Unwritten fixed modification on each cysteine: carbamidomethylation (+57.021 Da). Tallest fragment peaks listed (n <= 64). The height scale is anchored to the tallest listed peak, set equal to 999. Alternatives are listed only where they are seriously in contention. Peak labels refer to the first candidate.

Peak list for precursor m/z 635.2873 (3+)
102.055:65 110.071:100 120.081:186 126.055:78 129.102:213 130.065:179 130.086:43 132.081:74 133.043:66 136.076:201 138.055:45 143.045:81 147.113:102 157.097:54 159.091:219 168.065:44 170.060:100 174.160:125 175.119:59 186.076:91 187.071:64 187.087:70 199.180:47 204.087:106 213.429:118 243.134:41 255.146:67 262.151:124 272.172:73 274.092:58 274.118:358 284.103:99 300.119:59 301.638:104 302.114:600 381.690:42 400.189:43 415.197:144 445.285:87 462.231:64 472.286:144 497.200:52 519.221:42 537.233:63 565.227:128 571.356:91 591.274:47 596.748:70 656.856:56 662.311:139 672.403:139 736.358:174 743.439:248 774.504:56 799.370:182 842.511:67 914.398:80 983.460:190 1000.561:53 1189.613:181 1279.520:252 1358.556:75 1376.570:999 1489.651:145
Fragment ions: y_1 +R = 175.119 | y_2 +S = 262.151 | y_4 +AE = 462.231 | y_5 +E = 591.274 | y_6 +A = 662.311 | y_7 +H = 799.370 | y_7^2+ = 400.189 | y_8 +D = 914.398 | y_10^2+ +DY = 596.748 | y_11 +S = 1279.520 | y_12 +P = 1376.570 | y_13 +L = 1489.651 | b_2 +DW = 302.114 | b_3 +I = 415.197 | y_12-H2O = 1358.556 | b_2-H2O = 284.103 | a_2 = 274.118 | int. PSD = 300.119 | E immonium = 102.055 | H immonium = 110.071 | Y immonium = 136.076 | W immonium = 159.091
Best match: DWILPSDYDHAEAESR
Conf.: near certain, 99%
Competing matches: none
Modified residues: none
Elemental formula: C83H118N22O30
Mass error: +0.9 ppm
Intensity explained: 51%
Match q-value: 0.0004

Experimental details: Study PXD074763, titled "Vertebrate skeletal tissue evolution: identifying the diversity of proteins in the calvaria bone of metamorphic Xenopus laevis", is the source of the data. Origin (species): Xenopus laevis. Sample conditions: material: calvaria bone (frontoparietal); time: stage NF60 (metamorphic tadpole). Digestion: trypsin. The mass spectrometer used for acquisition was Q Exactive HF-X. Fragment peaks have been charge-reduced to 1+ wherever their charge could be determined.